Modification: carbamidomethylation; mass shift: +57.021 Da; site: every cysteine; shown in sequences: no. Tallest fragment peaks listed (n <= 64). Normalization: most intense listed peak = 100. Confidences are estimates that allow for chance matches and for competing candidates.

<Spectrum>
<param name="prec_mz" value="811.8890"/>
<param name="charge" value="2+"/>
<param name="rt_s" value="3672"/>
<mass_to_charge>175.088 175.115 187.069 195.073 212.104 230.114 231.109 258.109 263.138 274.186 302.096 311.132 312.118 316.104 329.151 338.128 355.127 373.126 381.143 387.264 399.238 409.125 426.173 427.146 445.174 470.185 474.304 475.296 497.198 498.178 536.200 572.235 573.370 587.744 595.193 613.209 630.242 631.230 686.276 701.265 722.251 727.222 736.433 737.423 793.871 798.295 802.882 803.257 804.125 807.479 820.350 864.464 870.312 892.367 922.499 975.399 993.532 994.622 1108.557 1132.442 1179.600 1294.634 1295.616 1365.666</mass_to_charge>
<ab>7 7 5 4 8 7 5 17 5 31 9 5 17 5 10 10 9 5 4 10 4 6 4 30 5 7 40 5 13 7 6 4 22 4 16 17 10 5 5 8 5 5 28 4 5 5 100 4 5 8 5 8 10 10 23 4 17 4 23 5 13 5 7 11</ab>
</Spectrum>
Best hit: QEADADADAYVSLVR [99%]
Molecular formula: C68H107N19O27
Theoretical neutral mass: 1621.7584 Da
Share of listed intensity explained: 70%
Bond coverage: 11 of 14
Neutral mass: 1621.763 Da
Residues whose order the peaks leave open: Q1-E2, S12-L13, V14-R15
Annotated peaks: 187.069 -> int(AD), 230.114 -> a2+, 258.109 -> b2+, 263.138 -> int(YV), 274.186 -> y2+, 302.096 -> int(DAD), 311.132 -> b3-H2O+, 312.118 -> b3-NH3+, 329.151 -> b3+, 427.146 -> b4-NH3+, 474.304 -> y4+, 497.198 -> b5-H2O+, 498.178 -> b5-NH3+, 573.370 -> y5+, 613.209 -> b6-NH3+, 630.242 -> b6+, 701.265 -> b7+, 736.433 -> y6+, 798.295 -> b8-H2O+, 802.882 -> p-H2O++, 807.479 -> y7+, 870.312 -> b9-NH3+, 922.499 -> y8+, 993.532 -> y9+, 1108.557 -> y10+, 1132.442 -> b11-NH3+, 1179.600 -> y11+, 1294.634 -> y12+, 1365.666 -> y13+

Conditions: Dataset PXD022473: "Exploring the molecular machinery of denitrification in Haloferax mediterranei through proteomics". In terms of species, the sample is from Haloferax mediterranei ATCC 33500. Sample details: strain: R-4 (ATCC 33500); material: membrane fraction (detergent micelles); genotype: wild type; treatment: anaerobic with 50 mM nitrate (denitrifying); time: 6 days anaerobic incubation; medium: 20% salt water with 0.5% yeast extract; extract: Triton X-100 solubilised membrane proteins; method: reversed-phase peptide LC, positive ESI QTOF, Auto MS/MS. Enzyme used for proteolysis: trypsin. The peptide ions were fragmented by CID.